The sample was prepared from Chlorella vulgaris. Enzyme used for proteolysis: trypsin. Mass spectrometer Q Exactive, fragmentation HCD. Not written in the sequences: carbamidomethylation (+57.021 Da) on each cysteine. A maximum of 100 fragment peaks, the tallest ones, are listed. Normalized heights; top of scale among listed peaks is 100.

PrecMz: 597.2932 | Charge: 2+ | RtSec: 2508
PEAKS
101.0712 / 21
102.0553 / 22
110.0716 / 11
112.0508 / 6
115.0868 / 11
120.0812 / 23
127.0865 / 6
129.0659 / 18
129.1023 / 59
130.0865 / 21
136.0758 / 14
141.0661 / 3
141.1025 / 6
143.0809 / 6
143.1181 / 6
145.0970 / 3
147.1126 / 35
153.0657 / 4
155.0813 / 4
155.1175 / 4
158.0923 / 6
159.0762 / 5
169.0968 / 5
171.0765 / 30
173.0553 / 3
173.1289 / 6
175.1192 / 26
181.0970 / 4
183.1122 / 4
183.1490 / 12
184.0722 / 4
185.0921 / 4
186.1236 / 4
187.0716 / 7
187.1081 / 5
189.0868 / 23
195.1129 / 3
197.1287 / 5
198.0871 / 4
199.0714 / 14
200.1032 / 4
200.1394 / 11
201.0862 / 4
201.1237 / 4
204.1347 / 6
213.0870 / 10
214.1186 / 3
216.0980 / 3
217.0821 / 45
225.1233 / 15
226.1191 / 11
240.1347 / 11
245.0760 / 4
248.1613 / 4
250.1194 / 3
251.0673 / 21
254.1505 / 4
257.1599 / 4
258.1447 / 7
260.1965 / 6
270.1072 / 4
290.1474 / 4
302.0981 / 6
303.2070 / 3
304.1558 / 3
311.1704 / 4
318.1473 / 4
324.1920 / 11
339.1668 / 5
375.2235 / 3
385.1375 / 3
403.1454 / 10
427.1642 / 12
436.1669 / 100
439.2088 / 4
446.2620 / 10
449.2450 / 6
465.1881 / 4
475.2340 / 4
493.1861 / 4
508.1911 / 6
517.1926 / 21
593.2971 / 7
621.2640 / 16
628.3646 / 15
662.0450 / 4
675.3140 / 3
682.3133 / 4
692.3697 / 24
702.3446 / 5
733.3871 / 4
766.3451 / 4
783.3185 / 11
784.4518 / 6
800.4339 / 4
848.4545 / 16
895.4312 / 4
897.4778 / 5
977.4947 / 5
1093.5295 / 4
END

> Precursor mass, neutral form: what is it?
The calculation (m/z − 1.00728) × 2 returns 1192.572 Da.

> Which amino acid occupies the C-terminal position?
K (lysine).

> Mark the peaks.
147.1126,y1
375.2235,y3
446.2620,y4
593.2971,y5
692.3697,y6
848.4545,y8
977.4947,y9
217.0821,b2
403.1454,b4
129.1023,y1-H2O
130.0865,y1-NH3
258.1447,y2-H2O
628.3646,y6-CH4SO
784.4518,y8-CH4SO
199.0714,b2-H2O
385.1375,b4-H2O
189.0868,a2
302.0981,int(DEG)
318.1473,int(VM[Oxidation]A)
102.0553,immonium E

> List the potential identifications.
1. TDEGVVM[Oxidation]AVEK: 0.90

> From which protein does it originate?
Proteasome subunit alpha type (D9Q98_004606, A0A9D4TQ86), residues 42 to 52.